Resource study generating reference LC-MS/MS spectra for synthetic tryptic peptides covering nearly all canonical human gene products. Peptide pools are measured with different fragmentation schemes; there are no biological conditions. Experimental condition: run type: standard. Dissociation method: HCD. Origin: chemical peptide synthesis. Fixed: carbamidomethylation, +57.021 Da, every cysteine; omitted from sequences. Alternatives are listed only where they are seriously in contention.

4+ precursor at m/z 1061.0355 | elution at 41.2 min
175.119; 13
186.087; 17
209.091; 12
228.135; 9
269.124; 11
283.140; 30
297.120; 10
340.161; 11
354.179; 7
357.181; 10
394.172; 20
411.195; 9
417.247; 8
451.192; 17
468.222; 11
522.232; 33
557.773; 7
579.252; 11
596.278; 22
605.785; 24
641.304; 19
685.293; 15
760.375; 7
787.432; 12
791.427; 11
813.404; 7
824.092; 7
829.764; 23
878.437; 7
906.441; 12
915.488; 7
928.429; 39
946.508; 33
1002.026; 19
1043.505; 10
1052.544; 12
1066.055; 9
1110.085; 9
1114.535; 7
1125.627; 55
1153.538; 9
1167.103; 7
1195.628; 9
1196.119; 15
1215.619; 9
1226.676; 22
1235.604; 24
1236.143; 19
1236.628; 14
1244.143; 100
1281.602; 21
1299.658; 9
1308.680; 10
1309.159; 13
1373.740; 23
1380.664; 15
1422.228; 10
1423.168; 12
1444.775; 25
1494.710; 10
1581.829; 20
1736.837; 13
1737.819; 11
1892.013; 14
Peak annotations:
y1 175.119
y3 417.247
y6 787.432
y7 915.488
y9 1125.627
y10 1226.676
y11 1373.740
y12 1444.775
y13 1581.829
y13²⁺ 791.427
y16 1892.013
y16²⁺ 946.508
y19²⁺ 1110.085
y20²⁺ 1167.103
y21²⁺ 1195.628
y22²⁺ 1244.143
y22³⁺ 829.764
y23²⁺ 1308.680
y26²⁺ 1422.228
b9 1043.505
b16²⁺ 813.404
y17-NH3²⁺ 1002.026
y18-NH3²⁺ 1066.055
y23-H2O²⁺ 1299.658
b2-H2O 209.091
b4-H2O 394.172
b5-H2O 522.232
b6-H2O 685.293
b8-H2O 928.429
b10-H2O 1153.538
b11-H2O²⁺ 605.785
b12-H2O 1281.602
b12-H2O²⁺ 641.304
b13-H2O 1380.664
b15-H2O 1494.710
b17-H2O 1736.837
b17-NH3 1737.819
GQ internal 186.087
GAV internal 228.135
PGN internal 269.124
PGQ internal 283.140
QPN internal 340.161
QQP internal 354.179
QQPN internal 468.222
PGNAQQ internal 596.278
Match: EPGQQYSRPQGAVGGLEPGNAQQPNVHAFTPLQLQELER, probability 90%
Modifications: none
Elemental formula: C184H286N56O60
Precursor mass error: +1.9 ppm
Intensity explained: 79%
Bond coverage: 17 of 38
Neutral mass: 4240.113 Da
Residues whose order the peaks leave open: E1-P9, Q10-V13, G14-L16, A21-Q23, P24-V26, P31-L32, L34-E36, L37-E38